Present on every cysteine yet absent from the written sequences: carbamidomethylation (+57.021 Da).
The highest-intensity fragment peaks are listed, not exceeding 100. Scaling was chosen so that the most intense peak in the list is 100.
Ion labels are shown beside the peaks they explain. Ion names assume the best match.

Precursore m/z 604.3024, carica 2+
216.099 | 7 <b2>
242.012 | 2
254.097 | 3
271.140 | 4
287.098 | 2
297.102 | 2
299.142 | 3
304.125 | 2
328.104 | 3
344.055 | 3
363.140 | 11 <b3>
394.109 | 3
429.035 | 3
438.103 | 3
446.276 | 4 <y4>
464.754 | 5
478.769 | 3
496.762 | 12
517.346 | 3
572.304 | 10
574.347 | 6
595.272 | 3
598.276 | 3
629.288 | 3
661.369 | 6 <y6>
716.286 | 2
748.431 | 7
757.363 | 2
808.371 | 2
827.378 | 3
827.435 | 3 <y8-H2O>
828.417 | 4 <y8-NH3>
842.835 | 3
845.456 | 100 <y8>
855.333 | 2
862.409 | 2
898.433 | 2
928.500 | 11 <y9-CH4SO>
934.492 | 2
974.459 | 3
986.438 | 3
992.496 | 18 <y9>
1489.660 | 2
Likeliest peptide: SQM[+15.9949]PSSQGTLR
Match confidence: 90%
Competing matches: none
PTMs: oxidation on M3; Bonds covered: 4 of 10; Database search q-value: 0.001; Precursor neutral mass: 1206.590 Da; Stretches of unproven order: S1-Q2, P4-S5, S6-Q7, G8-R11

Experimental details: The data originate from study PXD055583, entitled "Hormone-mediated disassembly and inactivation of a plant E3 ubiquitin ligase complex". Taxonomy: Arabidopsis thaliana. Samples loaded on concentrator gel, in-gel trypsin digestion (Bruker Proteineer); nanoLC on BEH C18 column, 150 min gradient; TripleTOF 5600, positive ESI, information-dependent acquisition. Protease: trypsin. The instrument in this experiment was TripleTOF 5600.